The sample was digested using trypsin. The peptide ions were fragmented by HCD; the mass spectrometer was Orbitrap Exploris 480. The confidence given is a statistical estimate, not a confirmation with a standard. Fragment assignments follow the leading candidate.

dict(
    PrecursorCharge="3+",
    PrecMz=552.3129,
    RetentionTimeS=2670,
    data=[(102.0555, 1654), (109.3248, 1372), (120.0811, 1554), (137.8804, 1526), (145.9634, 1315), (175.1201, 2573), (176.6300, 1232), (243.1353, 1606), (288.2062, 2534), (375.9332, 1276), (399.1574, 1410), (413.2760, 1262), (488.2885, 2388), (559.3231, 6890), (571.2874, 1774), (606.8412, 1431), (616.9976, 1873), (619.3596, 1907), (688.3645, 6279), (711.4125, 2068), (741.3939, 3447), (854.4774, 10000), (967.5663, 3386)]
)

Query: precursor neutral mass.
It comes to 1653.917 Da, via (m/z − 1.00728) × 3.

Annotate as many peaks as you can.
175.1201: y1
288.2062: y2
488.2885: y4
559.3231: y5
688.3645: y6
571.2874: b5
741.3939: b7
854.4774: b8
967.5663: b9
243.1353: LE internal
102.0555: imm(E)

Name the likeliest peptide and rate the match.
  DADRIIGLLEAAELR (99%)

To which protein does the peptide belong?
Septum site-determining protein MinD (SAMN02745219_01489, A0A1M6FJB3, Desulfofundulus thermosubterraneus), residues 151 to 165.

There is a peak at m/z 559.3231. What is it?
At m/z 559.3231: y5, corresponding to the last 5 residues (AAELR), charge 1+.

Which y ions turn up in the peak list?
y1, y2, y4, y5 and y6.